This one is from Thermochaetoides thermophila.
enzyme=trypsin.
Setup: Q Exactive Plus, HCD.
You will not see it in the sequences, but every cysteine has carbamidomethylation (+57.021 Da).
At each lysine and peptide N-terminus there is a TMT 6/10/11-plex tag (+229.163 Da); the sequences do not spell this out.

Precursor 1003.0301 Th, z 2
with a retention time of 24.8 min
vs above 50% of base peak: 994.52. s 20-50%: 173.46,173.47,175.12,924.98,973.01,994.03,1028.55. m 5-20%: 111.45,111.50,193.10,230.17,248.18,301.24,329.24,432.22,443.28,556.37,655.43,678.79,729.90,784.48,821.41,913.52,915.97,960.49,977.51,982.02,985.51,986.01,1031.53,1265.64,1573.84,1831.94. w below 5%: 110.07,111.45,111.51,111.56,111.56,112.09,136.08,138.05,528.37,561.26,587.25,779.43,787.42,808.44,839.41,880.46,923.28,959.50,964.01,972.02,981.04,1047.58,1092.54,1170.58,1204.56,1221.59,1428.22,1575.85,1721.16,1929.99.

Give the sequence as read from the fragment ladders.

The precursor has m/z 1003.0301 and charge 2+, which gives a neutral mass of 2004.046 Da.

y ladder, read from the C-terminal end, beginning with water plus a proton (19.018):
y1 175.12: +156.10 = R
y? 432.22: +257.10 = perhaps A + W, or C(+57.02) + P, or E + Q (order unknown)
y? 561.26: +129.04 = E
y? 821.41: +260.15 = perhaps F + L/I (order unknown)
y? 977.51: +156.10 = R
y? 1092.54: +115.03 = D
y? 1221.59: +129.05 = E
Between the last y ion and the whole peptide (MH+): 783.46 = a stretch of undetermined residues

b ladder, starting at 1.007 for a proton, read from the N-terminus:
b1 329.24: +328.23 = V with the terminal +229.16
b2 443.28: +114.04 = N
b3 556.37: +113.09 = L/I
b4 655.43: +99.06 = V
b5 784.48: +129.05 = E
b6 913.52: +129.04 = E
b7 1028.55: +115.03 = D
b? 1573.84: +545.29 = a stretch of undetermined residues

Putting the steps together: VNLVEEDR(260.15 Da)E(257.10 Da)R. This is not a full sequence. L is written for L/I.

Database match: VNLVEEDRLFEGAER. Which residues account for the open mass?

260.15 = LF (calculated 260.152)
257.10 = GAE (calculated 257.101)
The peptide's calculated mass is 2004.048 Da.

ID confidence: 0.99
Peak assignments: 112.09 (imm. R-NH3), 175.12 (y1), 230.17 (intact tag), 301.24 (a1), 329.24 (b1), 432.22 (y4), 443.28 (b2), 528.37 (a3), 556.37 (b3), 561.26 (y5), 655.43 (b4), 784.48 (b5), 787.42 (b11²⁺), 821.41 (y7), 913.52 (b6), 915.97 (b14²⁺), 959.50 (y8-H2O), 960.49 (y8-NH3), 977.51 (y8), 994.03 (precursor-H2O²⁺), 994.52 (precursor-NH3²⁺), 1028.55 (b7), 1092.54 (y9), 1204.56 (y10-NH3), 1221.59 (y10), 1573.84 (b11)